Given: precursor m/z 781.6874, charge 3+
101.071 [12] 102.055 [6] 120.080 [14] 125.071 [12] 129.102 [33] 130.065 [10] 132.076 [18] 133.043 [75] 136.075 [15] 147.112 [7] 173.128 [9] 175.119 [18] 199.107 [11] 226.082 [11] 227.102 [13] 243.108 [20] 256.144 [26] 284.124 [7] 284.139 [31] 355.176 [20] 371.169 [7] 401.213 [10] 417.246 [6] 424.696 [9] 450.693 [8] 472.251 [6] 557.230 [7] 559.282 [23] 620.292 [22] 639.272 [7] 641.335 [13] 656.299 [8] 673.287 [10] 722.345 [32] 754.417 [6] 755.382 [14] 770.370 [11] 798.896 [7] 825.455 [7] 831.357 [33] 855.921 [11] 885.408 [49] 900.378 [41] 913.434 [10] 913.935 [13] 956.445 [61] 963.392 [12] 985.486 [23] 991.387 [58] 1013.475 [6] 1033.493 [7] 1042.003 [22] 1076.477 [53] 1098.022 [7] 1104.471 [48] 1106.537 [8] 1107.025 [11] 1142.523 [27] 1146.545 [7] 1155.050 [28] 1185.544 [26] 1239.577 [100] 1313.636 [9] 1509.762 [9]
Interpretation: SGAGREDSAC[Carbamidomethyl]IPWAYYSTVD[Dehydrated]R
Est. probability: 60%
Other possibilities: SGAGREDSAC[Carbamidomethyl]IPWAYYST[Dehydrated]VDR (confidence 25%)
The doubt is over which residue is modified.
From protein: Ceruloplasmin (Cp, Q61147) | Precursor neutral mass: 2342.040 Da
Peak identities (best match): 175.12 (y1) | 472.25 (y4) | 559.28 (y5) | 722.35 (y6) | 885.41 (y7) | 956.45 (y8) | 1142.52 (y9) | 1239.58 (y10) | 620.29 (y10++) | 673.29 (b7) | 831.36 (b9) | 991.39 (b10) | 1104.47 (b11) | 963.39 (a10) | 1076.48 (a11) | 256.14 (int(PW-CO)) | 284.14 (int(PW)) | 355.18 (int(PWA)) | 102.06 (Imm-E) | 133.04 (Imm-C(cam)) | 136.08 (Imm-Y)

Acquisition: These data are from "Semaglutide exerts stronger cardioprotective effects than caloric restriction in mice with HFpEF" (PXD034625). Sample origin: Mus musculus. Proteins from plasma digested with trypsin, peptides fractionated offline (Dionex Ultimate 3000), separated by Easy-nLC 1200 and measured on Orbitrap Exploris 480 or Q Exactive HF; DDA library runs, DIA for samples. Recorded for this sample: material: blood plasma. Peptides were generated by digestion with trypsin. Fragmented by HCD.